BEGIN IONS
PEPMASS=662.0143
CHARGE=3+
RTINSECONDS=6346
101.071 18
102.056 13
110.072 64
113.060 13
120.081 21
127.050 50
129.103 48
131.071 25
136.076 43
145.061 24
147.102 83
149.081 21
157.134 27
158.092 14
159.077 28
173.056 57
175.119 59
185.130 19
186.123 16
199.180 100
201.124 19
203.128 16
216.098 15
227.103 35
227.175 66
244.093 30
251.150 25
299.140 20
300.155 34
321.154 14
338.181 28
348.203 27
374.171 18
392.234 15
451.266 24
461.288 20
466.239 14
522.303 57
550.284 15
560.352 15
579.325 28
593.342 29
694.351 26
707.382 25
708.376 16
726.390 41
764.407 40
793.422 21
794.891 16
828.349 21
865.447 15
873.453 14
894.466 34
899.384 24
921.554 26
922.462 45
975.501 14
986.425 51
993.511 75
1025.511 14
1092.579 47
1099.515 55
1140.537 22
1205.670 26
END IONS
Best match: GDASTPLHLVAGTGNAAIYR, 0.99
Mods: none
Theoretical neutral mass: 1983.0174 Da
Mass error: +1.9 ppm
Share of listed intensity explained: 39%
Bonds covered: 13 of 19
Protein match: Uncharacterized protein (CHLRE_04g217908v5, A0A2K3DTD6)
Location: 1371-1390
Organism: Chlamydomonas reinhardtii
Measured neutral mass: 1983.021 Da
Order not fixed by the main ion series: G1-D2, S4-H8, A11-G12
What each peak is: Imm-H 110.072, Imm-Y 136.076, a2 145.061, y1-NH3 158.092, b2 173.056, y1 175.119, a3 216.098, b3 244.093, y2-NH3 321.154, y2 338.181, internal-PLH 348.203, y3 451.266, internal-PLHL 461.288, y4 522.303, internal-PLHLV 560.352, y5 593.342, y6 707.382, y7 764.407, y8 865.447, y10-H2O 975.501, y10 993.511, y11 1092.579, y12 1205.670

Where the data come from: The origin of the sample is Chlamydomonas reinhardtii. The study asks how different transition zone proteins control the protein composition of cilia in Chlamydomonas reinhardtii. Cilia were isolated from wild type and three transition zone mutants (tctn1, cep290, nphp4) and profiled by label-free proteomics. The sample: strain: 21gr (CC-1690, mt+); genotype: wild type; material: cilia. Protease used: trypsin. Fragmentation by HCD; spectra measured on Q Exactive HF.